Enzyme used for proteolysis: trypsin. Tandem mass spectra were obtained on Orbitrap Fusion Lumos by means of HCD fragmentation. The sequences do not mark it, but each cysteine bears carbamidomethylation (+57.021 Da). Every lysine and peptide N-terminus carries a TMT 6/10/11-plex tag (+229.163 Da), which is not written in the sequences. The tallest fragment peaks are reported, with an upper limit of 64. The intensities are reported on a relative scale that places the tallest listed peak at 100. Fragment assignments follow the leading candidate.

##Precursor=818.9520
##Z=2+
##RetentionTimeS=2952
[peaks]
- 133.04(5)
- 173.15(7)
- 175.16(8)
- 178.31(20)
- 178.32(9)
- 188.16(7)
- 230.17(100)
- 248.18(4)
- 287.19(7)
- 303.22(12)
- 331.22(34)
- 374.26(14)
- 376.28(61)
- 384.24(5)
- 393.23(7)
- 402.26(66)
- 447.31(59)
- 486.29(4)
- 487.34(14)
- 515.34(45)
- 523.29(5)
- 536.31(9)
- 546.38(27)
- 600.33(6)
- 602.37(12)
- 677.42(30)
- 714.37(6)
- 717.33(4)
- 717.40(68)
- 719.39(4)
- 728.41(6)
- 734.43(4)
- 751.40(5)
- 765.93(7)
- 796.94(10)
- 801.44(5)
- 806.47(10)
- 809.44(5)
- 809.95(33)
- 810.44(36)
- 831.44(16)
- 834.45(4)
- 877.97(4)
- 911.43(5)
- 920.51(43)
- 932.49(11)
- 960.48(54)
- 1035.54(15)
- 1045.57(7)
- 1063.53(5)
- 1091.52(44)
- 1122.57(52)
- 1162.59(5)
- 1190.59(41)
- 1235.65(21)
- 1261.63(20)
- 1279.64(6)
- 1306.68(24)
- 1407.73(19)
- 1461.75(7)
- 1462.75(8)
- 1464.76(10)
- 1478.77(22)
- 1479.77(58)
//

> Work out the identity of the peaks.
  376.28 y1
  447.31 y2
  546.38 y3
  677.42 y4
  806.47 y5
  920.51 y6
  1035.54 y7
  1122.57 y8
  1235.65 y9
  1306.68 y10
  331.22 b1
  402.26 b2
  515.34 b3
  602.37 b4
  717.40 b5
  831.44 b6
  960.48 b7
  1091.52 b8
  1190.59 b9
  1261.63 b10
  384.24 b2-H2O
  303.22 a1
  374.26 a2
  487.34 a3
  932.49 a7
  1063.53 a8
  809.95 precursor-H2O++
  810.44 precursor-NH3++
  230.17 whole tag

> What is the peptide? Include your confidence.
1. TAISDNEMVAK 99%

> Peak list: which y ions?
y1, y2, y3, y4, y5, y6, y7, y8, y9 and y10.

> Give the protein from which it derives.
WEB family protein At5g16730, chloroplastic (At5g16730, Q9LFE4), residues 259 to 269 (shared; other genes: 2).

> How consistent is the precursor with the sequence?
The error is -0.8 ppm relative to the theoretical m/z of 818.9527.